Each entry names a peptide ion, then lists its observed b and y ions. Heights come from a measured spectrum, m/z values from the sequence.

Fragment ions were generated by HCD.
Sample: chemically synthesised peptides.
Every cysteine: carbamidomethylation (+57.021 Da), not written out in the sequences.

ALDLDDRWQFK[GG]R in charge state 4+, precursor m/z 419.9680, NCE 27
(175.119,3) [y1];
(185.128,9) [b2];
(300.155,3) [b3];
(417.257,4) [y2];
(459.906,2) [y9^3];
(517.786,6) [y6^2];
(564.325,7) [y3];
(575.299,24) [y7^2];
(632.813,100) [y8^2];
(689.355,16) [y9^2];
(692.384,2) [y4];
(746.868,16) [y10^2];
(878.463,1) [y5]

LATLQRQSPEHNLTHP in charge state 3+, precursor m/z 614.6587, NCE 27
(116.071,81) [y1];
(185.128,26) [b2];
(253.130,10) [y2];
(286.176,10) [b3];
(354.177,3) [y3];
(359.685,16) [y6^2];
(406.243,3) [b7^2];
(472.733,16) [y8^2];
(516.249,3) [y9^2];
(581.304,13) [y5];
(631.336,10) [b11^2];
(658.329,6) [y11^2];
(688.357,16) [b12^2];
(718.363,10) [y6];
(722.358,19) [y12^2];
(744.900,26) [b13^2];
(778.900,23) [y13^2];
(795.423,68) [b14^2];
(829.424,84) [y14^2];
(863.953,100) [b15^2];
(864.942,45) [y15^2];
(898.510,13) [b8];
(944.458,13) [y8];
(1124.606,10) [b10]

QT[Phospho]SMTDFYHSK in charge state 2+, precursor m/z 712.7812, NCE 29
(147.113,12) [y1];
(234.145,53) [y2];
(310.080,12) [b2];
(371.204,49) [y3];
(514.729,4) [y8^2];
(534.267,37) [y4];
(558.245,6) [y9^2];
(681.336,51) [y5];
(796.362,50) [y6];
(897.410,100) [y7];
(1028.451,24) [y8];
(1115.483,35) [y9]

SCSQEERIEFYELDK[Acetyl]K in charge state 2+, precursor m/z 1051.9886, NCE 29
(147.113,10) [y1];
(248.070,5) [b2];
(317.218,100) [y2];
(432.245,27) [y3];
(545.329,16) [y4];
(674.372,12) [y5];
(779.828,5) [b12^2];
(837.435,5) [y6];
(877.347,5) [b7];
(928.457,9) [y14^2];
(984.504,11) [y7];
(990.431,3) [b8];
(1113.546,4) [y8];
(1119.474,19) [b9];
(1266.542,12) [b10];
(1429.605,13) [b11];
(1558.648,23) [b12];
(1671.732,11) [b13];
(1786.759,41) [b14];
(1956.864,4) [b15]

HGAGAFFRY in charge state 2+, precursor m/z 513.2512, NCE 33
(182.081,5) [y1];
(195.088,36) [b2];
(266.125,6) [b3];
(323.146,2) [b4];
(338.182,2) [y2];
(394.183,3) [b5];
(422.714,6) [b8^2];
(485.251,2) [y3];
(541.252,5) [b6];
(632.319,4) [y4];
(688.320,2) [b7];
(703.356,3) [y5];
(760.378,20) [y6];
(831.415,34) [y7];
(888.436,100) [y8]